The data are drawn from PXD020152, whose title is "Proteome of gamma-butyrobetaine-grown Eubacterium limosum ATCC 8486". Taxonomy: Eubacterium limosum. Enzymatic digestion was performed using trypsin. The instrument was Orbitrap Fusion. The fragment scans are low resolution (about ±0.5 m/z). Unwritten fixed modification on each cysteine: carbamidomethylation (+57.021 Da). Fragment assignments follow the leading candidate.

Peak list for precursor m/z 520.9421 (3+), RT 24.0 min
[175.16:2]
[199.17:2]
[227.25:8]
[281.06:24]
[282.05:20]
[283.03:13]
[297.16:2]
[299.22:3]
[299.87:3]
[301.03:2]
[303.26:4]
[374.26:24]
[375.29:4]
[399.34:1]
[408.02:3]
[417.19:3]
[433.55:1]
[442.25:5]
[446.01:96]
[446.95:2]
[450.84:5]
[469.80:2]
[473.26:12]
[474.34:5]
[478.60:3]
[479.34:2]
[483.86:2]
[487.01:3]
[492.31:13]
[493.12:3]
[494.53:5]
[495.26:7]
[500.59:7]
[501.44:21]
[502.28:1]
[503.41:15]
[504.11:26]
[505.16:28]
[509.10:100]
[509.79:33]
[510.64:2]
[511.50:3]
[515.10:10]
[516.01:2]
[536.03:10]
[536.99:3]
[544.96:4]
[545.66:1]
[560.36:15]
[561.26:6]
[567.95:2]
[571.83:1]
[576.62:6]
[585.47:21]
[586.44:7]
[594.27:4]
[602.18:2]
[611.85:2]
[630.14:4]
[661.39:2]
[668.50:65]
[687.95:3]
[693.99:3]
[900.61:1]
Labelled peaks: 281.06 is y5++ | 303.26 is y2 | 374.26 is y3 | 375.29 is y3 M+1 | 450.84 is b8++ | 473.26 is y4 | 474.34 is y4 M+1 | 492.31 is b9-H2O++ or y13+++ | 501.44 is b9++ | 515.10 is precursor-H2O+++ | 544.96 is b10++ | 560.36 is y5 | 561.26 is y5 M+1 | 585.47 is b11-H2O++ | 594.27 is b11++ | 687.95 is y12++ | 693.99 is b13++
Best match: SVVHLYNSTSVAQR
Estimated probability: 99%
PTMs: none
Share of listed intensity explained: 26%
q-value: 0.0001
Precursor neutral mass: 1559.804 Da